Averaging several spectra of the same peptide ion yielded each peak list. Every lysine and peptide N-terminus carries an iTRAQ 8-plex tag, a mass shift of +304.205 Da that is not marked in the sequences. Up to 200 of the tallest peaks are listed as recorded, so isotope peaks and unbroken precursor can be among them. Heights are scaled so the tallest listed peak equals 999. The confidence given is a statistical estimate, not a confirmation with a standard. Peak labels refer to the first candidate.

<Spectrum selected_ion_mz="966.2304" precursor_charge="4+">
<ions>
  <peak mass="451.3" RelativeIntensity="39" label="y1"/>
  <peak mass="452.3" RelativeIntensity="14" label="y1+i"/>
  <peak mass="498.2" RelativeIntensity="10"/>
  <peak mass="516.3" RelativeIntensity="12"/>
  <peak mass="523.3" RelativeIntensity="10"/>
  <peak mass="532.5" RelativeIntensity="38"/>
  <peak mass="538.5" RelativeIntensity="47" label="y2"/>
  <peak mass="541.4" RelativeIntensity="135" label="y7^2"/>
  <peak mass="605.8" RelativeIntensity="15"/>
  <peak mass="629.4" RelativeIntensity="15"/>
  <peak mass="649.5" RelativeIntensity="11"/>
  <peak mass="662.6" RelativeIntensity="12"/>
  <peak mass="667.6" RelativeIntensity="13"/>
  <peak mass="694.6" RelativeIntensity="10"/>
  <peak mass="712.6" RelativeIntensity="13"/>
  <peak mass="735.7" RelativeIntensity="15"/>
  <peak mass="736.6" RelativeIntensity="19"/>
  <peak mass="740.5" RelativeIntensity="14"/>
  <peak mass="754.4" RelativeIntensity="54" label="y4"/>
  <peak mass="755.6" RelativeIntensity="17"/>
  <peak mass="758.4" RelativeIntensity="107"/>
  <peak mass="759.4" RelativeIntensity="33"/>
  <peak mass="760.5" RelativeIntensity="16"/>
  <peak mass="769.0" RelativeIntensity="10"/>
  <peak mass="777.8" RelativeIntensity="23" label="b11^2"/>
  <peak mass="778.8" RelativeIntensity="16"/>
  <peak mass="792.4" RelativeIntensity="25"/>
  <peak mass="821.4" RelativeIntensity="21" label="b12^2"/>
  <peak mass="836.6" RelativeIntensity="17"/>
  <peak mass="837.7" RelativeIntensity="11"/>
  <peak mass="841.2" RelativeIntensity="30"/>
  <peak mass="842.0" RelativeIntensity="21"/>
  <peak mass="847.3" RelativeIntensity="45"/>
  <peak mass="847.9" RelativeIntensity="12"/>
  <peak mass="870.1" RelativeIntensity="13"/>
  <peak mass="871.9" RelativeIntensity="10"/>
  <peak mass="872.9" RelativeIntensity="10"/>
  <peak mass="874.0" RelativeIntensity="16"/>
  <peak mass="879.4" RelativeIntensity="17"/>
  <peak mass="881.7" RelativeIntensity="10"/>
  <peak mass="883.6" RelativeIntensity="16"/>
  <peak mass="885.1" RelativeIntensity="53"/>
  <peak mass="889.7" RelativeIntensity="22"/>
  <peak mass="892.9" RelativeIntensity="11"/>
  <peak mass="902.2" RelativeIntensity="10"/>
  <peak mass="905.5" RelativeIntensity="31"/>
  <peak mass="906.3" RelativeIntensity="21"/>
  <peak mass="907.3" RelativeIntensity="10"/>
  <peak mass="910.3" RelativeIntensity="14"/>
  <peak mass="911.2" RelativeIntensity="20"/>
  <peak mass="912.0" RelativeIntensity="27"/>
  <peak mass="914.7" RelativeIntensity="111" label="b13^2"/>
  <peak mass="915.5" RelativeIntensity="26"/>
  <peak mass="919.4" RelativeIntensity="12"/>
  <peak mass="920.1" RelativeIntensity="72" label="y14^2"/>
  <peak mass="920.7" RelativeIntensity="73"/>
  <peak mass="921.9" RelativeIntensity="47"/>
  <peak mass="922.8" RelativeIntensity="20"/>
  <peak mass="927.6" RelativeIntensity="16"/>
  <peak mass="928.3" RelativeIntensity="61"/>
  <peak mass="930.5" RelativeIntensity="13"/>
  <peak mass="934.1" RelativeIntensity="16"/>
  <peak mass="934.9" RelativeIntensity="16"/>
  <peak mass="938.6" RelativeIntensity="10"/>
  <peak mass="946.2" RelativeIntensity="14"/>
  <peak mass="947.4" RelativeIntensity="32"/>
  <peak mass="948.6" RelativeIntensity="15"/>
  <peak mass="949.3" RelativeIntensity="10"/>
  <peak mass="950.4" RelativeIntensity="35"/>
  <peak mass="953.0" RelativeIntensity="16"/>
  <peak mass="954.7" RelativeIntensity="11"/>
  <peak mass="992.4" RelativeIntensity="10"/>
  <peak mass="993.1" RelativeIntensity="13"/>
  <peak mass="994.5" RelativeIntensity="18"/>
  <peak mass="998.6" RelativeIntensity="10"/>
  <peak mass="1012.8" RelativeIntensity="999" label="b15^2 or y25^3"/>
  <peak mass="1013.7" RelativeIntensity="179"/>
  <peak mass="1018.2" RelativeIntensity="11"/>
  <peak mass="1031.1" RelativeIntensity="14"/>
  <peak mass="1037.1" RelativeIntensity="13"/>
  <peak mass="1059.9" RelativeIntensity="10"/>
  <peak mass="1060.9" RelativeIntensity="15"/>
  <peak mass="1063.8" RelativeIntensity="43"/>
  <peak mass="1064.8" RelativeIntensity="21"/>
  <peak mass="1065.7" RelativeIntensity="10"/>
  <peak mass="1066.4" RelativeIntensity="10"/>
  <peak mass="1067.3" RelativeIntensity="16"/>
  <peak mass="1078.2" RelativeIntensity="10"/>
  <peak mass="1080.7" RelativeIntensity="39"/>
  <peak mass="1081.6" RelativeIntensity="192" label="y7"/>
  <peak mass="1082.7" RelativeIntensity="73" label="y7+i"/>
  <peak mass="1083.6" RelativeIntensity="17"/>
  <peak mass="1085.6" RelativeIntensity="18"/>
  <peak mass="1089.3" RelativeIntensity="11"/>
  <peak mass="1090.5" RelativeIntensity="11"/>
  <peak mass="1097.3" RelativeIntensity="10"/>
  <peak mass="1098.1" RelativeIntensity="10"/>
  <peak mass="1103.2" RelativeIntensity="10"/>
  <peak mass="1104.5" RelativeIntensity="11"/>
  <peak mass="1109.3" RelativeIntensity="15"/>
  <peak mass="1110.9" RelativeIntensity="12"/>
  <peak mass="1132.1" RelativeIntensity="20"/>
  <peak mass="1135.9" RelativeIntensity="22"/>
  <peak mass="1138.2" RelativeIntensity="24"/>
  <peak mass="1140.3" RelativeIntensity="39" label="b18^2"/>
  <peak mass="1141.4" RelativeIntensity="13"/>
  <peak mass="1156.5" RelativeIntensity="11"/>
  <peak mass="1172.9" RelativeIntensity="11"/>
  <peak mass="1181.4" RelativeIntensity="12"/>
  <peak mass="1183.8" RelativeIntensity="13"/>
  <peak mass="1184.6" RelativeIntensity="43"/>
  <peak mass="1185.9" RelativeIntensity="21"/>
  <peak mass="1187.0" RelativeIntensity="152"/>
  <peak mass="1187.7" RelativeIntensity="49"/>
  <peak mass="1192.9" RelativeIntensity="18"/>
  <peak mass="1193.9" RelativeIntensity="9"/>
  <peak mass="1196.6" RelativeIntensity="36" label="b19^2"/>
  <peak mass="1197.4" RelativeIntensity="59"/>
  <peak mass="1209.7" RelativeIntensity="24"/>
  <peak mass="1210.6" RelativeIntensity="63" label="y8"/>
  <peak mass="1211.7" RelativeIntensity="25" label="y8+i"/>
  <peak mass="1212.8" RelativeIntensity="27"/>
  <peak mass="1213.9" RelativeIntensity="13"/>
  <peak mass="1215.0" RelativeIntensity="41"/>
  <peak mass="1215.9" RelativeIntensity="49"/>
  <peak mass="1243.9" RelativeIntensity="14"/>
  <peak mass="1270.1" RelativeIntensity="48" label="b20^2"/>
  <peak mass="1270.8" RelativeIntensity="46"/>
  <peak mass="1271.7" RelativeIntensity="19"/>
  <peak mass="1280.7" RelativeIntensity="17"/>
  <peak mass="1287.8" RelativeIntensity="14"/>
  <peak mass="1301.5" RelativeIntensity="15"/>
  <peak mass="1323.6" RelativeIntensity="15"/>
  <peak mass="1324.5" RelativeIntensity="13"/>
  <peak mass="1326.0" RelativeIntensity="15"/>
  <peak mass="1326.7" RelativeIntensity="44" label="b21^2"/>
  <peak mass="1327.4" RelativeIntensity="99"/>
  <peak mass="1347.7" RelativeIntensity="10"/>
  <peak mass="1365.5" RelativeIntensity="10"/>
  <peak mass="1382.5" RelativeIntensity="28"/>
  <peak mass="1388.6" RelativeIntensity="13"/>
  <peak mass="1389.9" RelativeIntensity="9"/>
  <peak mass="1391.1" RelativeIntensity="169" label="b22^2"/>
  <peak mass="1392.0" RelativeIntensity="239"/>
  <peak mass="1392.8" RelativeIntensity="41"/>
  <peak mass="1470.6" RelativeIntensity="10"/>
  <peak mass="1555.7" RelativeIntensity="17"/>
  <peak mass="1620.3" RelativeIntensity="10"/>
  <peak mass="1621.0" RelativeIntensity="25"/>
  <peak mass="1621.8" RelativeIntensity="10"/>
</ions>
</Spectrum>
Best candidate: LMDYGFHGPTMSWPVPGTLM(ox)IEPTESESK (very strong, 99%)
PTMs: oxidation on M20 | Elemental formula: C159[13C]14H265N39[15N]2O52S3 | Theoretical neutral mass: 3860.8925 Da | Order not fixed by the main ion series: L1-M11, P14-V15, P16-T18, P23-E25, S26-E27

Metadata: Species: Arabidopsis thaliana. Spectra were acquired by CID fragmentation. MS2 resolution: low (0.5 m/z tolerance).